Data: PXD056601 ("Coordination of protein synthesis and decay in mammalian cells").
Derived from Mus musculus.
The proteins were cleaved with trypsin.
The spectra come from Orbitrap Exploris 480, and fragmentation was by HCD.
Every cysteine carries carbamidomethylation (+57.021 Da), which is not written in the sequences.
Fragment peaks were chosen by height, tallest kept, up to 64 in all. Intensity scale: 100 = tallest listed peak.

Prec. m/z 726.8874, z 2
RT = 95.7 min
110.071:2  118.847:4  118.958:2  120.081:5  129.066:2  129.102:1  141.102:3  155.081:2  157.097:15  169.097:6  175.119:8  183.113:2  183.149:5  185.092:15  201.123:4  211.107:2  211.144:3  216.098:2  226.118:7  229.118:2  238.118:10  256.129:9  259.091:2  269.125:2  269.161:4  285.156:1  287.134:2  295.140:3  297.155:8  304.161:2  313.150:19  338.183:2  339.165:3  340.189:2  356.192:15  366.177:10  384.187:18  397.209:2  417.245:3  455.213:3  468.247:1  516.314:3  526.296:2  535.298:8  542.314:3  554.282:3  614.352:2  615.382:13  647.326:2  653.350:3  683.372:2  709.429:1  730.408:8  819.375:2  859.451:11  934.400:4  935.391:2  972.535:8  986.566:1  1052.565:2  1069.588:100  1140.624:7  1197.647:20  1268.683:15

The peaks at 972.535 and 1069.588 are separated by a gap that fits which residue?
That is a gap of 97.053, so it matches proline (P) (residue mass 97.053).

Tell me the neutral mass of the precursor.
M = (m/z − 1.00728) × 2 = 1451.760 Da.

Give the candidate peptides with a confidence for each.
SPAGAPLEDVVIER - 0.99

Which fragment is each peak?
129.066: internal-AG; 141.102: internal-PA-28; 157.097: a2; 169.097: internal-PA; 175.119: y1; 183.149: internal-PL-28; 185.092: b2; 211.144: internal-PL; 226.118: internal-PAG; 238.118: b3-18; 256.129: b3; 285.156: a4; 287.134: y2-17; 295.140: b4-18; 297.155: internal-PAGA; 304.161: y2; 313.150: b4; 340.189: internal-PLE; 356.192: a5; 366.177: b5-18; 384.187: b5; 417.245: y3; 455.213: internal-PLED; 516.314: y4; 526.296: y9-18^2+; 535.298: y9^2+; 554.282: internal-PLEDV; 615.382: y5; 653.350: internal-PLEDVV; 683.372: y13^2+; 730.408: y6; 859.451: y7; 972.535: y8; 1052.565: y9-17; 1069.588: y9; 1140.624: y10; 1197.647: y11; 1268.683: y12

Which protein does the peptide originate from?
Peptidyl-prolyl cis-trans isomerase FKBP10 (Fkbp10, Q61576), residues 34 to 47.